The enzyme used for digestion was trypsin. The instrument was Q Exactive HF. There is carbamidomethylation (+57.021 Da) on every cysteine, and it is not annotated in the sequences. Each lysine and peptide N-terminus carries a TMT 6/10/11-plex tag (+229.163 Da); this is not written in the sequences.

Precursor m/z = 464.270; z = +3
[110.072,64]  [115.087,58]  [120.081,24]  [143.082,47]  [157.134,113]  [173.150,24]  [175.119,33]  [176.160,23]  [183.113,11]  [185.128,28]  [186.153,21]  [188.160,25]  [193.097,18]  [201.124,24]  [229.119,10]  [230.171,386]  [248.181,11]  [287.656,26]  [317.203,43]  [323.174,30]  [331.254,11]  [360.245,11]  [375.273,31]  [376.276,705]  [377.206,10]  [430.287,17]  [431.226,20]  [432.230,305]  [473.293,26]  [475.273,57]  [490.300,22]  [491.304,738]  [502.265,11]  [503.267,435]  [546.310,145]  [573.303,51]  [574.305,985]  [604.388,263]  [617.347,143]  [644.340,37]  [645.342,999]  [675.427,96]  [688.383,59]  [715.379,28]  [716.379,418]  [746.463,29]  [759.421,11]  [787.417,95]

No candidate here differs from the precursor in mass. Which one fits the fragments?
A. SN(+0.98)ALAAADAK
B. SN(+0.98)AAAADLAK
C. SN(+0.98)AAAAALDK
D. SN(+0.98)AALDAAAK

SN(+0.98)AAAAALDK, choice C. Series b and y, matched ions: 4 for A, 9 for B, 12 for C and 5 for D.

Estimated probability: 99%
Fragment ions: 115.087 [int. AA-28], 143.082 [int. AA], 157.134 [int. AL-28], 185.128 [int. AL], 201.124 [int. LD-28], 229.119 [int. LD], 230.171 [tag ion], 317.203 [b1], 376.276 [y1], 432.230 [b2], 473.293 [y2-18], 475.273 [a3], 491.304 [y2], 503.267 [b3], 546.310 [a4], 574.305 [b4], 604.388 [y3], 617.347 [a5], 645.342 [b5], 675.427 [y4], 688.383 [a6], 716.379 [b6], 746.463 [y5], 759.421 [a7], 787.417 [b7]